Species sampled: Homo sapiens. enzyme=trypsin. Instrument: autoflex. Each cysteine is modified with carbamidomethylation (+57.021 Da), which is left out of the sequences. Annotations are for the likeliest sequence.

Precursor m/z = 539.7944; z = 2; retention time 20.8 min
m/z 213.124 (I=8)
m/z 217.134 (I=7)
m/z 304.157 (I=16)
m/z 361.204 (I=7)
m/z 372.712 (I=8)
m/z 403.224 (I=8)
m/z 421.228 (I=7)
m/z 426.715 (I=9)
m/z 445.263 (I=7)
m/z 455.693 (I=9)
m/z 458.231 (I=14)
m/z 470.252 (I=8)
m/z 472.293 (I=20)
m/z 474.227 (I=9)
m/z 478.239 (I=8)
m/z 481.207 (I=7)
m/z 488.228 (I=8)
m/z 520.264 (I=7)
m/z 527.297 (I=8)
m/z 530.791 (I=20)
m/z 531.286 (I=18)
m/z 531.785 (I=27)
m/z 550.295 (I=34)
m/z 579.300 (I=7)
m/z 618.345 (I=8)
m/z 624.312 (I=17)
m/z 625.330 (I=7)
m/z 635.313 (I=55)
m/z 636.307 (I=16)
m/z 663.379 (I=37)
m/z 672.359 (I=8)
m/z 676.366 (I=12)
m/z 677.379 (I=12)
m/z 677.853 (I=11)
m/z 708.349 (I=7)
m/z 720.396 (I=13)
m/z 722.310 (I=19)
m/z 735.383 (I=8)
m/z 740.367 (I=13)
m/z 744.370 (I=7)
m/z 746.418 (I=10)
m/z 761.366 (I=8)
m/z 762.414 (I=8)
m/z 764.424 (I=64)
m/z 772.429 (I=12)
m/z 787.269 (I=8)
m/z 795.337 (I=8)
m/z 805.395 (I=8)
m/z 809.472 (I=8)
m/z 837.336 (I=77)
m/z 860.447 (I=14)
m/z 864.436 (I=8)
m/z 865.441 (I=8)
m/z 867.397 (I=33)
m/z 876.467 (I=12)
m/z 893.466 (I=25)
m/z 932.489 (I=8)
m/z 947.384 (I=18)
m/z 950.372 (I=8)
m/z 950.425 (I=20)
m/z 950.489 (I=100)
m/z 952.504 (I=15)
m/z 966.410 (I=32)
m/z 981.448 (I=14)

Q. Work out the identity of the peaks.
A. 304.16 [y2] | 403.22 [y3] | 530.79 [prec-H2O(2+)] | 531.29 [prec-NH3(2+)] | 550.30 [y4] | 663.38 [y5] | 676.37 [b6] | 746.42 [y6-H2O] | 764.42 [y6] | 893.47 [y7] | 950.49 [y8]

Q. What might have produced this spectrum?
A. KGETIFVER (firm)

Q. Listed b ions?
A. b6.

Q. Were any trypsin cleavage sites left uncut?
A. 1 found, after K1.

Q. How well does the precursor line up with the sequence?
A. Calc. m/z 539.7982, error -7.1 ppm.